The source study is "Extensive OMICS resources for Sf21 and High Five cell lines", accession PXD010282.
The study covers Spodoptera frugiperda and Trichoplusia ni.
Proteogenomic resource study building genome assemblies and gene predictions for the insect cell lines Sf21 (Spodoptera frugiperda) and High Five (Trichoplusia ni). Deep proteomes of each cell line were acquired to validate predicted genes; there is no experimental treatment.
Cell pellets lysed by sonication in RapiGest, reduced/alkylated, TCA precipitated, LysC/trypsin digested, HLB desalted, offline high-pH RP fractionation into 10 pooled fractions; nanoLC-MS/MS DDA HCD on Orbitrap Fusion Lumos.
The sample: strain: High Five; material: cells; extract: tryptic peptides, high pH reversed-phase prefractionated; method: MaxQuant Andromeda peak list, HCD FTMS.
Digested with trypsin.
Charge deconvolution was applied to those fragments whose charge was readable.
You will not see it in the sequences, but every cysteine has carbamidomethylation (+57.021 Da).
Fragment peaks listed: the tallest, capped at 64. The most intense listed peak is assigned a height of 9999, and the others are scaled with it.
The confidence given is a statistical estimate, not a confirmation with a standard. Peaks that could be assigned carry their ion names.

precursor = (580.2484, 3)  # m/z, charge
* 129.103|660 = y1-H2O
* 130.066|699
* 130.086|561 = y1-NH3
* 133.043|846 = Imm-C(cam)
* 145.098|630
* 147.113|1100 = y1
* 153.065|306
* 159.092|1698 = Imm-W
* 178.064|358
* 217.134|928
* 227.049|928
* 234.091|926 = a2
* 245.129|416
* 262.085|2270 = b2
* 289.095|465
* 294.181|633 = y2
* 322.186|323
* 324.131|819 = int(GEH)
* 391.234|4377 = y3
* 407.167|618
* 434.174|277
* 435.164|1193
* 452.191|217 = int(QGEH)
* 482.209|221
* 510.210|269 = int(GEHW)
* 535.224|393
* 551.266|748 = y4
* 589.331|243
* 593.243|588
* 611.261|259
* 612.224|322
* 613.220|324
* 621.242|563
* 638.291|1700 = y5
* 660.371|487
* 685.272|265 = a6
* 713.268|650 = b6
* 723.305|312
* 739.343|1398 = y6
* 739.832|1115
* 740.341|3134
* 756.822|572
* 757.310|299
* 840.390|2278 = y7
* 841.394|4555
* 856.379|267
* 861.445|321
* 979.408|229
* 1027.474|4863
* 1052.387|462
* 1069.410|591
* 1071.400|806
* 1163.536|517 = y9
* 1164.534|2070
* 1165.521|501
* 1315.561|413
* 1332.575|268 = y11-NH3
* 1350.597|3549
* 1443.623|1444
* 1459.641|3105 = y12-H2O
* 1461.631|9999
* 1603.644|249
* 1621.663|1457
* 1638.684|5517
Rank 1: TCQGEHWTTSCPFK
Posterior probability: 99%
Mods: only the fixed ones; Elemental formula: C74H107N21O24S2; Intensity explained: 32%; Bond coverage: 10 of 13; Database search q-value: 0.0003; Source protein: Eukaryotic translation initiation factor 3 subunit G (LOC113494963, A0A7E5VLY5); Protein positions: 132-145; Observed mass: 1737.723 Da; Order not shown by the fragments: T1-C2, Q3-E5